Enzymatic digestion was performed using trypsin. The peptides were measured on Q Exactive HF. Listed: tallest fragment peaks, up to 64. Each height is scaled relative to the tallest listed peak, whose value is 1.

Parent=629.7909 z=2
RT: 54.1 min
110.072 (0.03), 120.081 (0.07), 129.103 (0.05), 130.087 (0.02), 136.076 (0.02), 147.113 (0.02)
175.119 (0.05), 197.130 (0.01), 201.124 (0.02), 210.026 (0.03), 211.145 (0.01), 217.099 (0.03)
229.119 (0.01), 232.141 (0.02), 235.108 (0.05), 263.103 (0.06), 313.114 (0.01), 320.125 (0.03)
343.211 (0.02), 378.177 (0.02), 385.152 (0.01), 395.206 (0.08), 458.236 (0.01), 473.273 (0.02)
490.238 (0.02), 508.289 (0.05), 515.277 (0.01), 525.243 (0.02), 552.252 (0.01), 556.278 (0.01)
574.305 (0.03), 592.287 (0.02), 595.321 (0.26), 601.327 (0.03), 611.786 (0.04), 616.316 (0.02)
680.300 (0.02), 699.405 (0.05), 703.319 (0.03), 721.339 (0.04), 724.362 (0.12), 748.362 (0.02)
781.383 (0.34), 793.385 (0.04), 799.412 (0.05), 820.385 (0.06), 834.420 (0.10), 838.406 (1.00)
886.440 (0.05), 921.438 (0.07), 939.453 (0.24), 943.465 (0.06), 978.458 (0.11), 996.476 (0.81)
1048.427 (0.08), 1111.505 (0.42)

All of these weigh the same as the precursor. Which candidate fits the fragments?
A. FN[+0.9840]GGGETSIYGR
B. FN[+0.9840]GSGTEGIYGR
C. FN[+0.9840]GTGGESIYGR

C; FN[+0.9840]GTGGESIYGR.

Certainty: 99%
Ion assignments:
m/z 120.081: imm. F
m/z 136.076: imm. Y
m/z 175.119: y1
m/z 201.124: int(SI)
m/z 232.141: y2
m/z 235.108: a2
m/z 263.103: b2
m/z 320.125: b3
m/z 378.177: y3-NH3
m/z 395.206: y3
m/z 508.289: y4
m/z 595.321: y5
m/z 724.362: y6
m/z 781.383: y7
m/z 838.406: y8
m/z 921.438: y9-H2O
m/z 939.453: y9
m/z 978.458: y10-H2O
m/z 996.476: y10
m/z 1111.505: y11